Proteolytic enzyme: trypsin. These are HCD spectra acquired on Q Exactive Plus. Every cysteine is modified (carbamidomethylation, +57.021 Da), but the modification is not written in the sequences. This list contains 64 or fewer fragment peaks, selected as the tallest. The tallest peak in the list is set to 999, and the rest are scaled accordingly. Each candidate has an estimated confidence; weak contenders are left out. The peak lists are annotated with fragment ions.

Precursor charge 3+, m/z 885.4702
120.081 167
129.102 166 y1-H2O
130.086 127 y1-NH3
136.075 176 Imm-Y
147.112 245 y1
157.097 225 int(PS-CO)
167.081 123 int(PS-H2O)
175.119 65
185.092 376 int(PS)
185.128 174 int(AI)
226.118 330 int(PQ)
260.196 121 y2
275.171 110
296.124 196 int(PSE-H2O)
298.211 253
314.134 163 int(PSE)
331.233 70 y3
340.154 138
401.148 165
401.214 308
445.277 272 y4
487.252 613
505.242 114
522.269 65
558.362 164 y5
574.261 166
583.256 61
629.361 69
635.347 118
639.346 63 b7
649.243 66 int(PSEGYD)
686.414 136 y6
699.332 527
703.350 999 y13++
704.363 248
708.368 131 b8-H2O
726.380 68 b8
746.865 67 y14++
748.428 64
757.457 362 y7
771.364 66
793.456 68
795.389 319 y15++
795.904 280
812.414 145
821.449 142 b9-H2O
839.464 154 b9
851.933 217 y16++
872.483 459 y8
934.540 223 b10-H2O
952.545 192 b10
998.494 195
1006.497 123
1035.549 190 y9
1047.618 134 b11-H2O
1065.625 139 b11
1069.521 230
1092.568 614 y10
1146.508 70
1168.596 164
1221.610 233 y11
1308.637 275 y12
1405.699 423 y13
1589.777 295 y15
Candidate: VSLGGPQSILLPSPSEGYDAQLNAIK (prob. 99%)
PTMs: none
Precursor error: -2.8 ppm
Bond coverage: 19 of 25
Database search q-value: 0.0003
Residues the ladder does not order: V1-Q7